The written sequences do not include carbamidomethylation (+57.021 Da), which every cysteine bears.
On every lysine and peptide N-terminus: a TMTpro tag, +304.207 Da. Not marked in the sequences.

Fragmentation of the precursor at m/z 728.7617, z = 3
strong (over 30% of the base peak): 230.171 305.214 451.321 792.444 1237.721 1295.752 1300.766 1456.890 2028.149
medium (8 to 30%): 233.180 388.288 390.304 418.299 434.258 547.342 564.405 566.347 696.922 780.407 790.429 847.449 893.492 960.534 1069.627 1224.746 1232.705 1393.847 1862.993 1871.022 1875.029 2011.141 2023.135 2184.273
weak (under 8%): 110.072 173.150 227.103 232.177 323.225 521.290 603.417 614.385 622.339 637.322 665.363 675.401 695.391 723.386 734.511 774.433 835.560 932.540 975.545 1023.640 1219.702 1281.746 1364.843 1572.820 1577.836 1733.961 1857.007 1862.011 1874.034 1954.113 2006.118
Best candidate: IEQDGIKPEDK (very strong)
Formula: C78[13C]21H165N17[15N]6O30
Precursor mass error: +0.6 ppm
Explained intensity: 35%
Source protein: Neuromodulin (GAP43, P17677)
Residues: 20-30
Organism: Homo sapiens
Peak assignments: y1 451.32 | y2 566.35 | y3 695.39 | y4 792.44 | y5 1224.75 | b1 418.30 | b2 547.34 | b3 675.40 | b4 790.43 | b5 847.45 | b6 960.53 | b7++ 696.92 | b10 1733.96 | y4-H2O 774.43 | a1 390.30 | a6 932.54 | precursor 2184.27 | internal GIK 603.42 | intact tag 305.21

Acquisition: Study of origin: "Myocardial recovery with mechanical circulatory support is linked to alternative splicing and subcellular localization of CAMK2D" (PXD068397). The material is from Homo sapiens. Proteolysis: trypsin. What were the spectra measured on? Q Exactive HF-X. Fragment m/z values are singly charged equivalents where a charge could be assigned, and as recorded otherwise.